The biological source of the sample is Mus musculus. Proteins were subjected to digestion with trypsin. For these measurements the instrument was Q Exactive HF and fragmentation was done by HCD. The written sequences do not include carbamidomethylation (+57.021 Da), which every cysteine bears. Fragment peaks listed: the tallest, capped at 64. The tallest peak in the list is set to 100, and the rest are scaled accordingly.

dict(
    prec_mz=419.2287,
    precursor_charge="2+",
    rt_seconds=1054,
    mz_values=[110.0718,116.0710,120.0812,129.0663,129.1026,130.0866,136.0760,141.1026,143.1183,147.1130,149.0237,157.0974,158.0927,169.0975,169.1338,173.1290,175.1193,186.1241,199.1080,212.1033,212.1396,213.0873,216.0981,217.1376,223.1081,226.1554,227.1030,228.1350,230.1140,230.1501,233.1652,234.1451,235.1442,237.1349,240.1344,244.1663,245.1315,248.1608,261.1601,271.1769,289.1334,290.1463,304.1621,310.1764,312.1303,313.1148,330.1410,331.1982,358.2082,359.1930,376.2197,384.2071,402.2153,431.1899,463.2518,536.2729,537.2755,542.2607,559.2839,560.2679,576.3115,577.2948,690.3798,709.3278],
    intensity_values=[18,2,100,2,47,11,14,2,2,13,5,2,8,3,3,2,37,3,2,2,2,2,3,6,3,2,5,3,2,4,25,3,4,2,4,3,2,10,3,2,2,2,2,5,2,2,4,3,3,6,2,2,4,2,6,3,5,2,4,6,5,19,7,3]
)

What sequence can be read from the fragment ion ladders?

The precursor m/z of 419.2287 at charge 2+ translates to a neutral mass of 836.443 Da.

y series, read from the C-terminus, beginning at water plus a proton (19.018):
y1 147.1130: +128.0952 = K
y2 248.1608: +101.0478 = T
y3 376.2197: +128.0589 = Q
y4 463.2518: +87.0321 = S
y5 577.2948: +114.0430 = N
y6 690.3798: +113.0850 = L/I
The gap from the last y ion to the whole peptide (MH+) is 147.07, which corresponds to F

The spectrum is assigned to FLNSQTK, calculated mass 836.439 Da. Caveat: nothing in these steps tells L from I.

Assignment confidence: very high
Labelled peaks: imm(F) at 120.0812 | y1-H2O at 129.1026 | y1-NH3 at 130.0866 | y1 at 147.1130 | internal QT-H2O at 212.1033 | internal SQ at 216.0981 | internal LN at 228.1350 | internal QT at 230.1140 | y2-H2O at 230.1501 | a2 at 233.1652 | y2 at 248.1608 | b2 at 261.1601 | internal NSQ-H2O at 312.1303 | internal NSQ at 330.1410 | y3-H2O at 358.2082 | y3-NH3 at 359.1930 | y3 at 376.2197 | internal NSQT at 431.1899 | y4 at 463.2518 | y5-H2O at 559.2839 | y5-NH3 at 560.2679 | y5 at 577.2948 | y6 at 690.3798